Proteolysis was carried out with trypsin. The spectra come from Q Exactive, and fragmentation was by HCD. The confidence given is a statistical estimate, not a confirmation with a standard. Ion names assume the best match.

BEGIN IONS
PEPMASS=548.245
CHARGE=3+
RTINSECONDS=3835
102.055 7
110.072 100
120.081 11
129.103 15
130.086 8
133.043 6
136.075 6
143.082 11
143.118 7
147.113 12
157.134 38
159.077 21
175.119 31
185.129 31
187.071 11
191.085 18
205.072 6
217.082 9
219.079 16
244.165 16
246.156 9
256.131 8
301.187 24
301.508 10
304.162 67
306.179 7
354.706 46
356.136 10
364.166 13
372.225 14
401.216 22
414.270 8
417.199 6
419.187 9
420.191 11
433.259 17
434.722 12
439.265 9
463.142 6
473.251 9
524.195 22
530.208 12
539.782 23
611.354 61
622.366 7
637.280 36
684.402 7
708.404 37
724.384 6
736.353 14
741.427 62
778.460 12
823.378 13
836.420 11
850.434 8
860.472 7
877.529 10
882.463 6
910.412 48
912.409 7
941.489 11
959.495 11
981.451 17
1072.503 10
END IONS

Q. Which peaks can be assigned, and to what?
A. 175.119 -> y1 | 304.162 -> y2 | 401.216 -> y3 | 611.354 -> y5 | 306.179 -> y5(2+) | 708.404 -> y6 | 354.706 -> y6(2+) | 882.463 -> y8 | 187.071 -> b2 | 159.077 -> a2 | 102.055 -> imm E

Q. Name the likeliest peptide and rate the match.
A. DADNSEESSPPLPER [very strong, 99%]
Another precursor seems to contribute: LASSVLC[Carbamidomethyl]C[Carbamidomethyl]GK (2+), giving 147.113 -> y1 | 185.129 -> b2 | 364.166 -> y3 | 524.195 -> y4 | 637.280 -> y5 | 736.353 -> y6 | 823.378 -> y7 | 910.412 -> y8 | 981.451 -> y9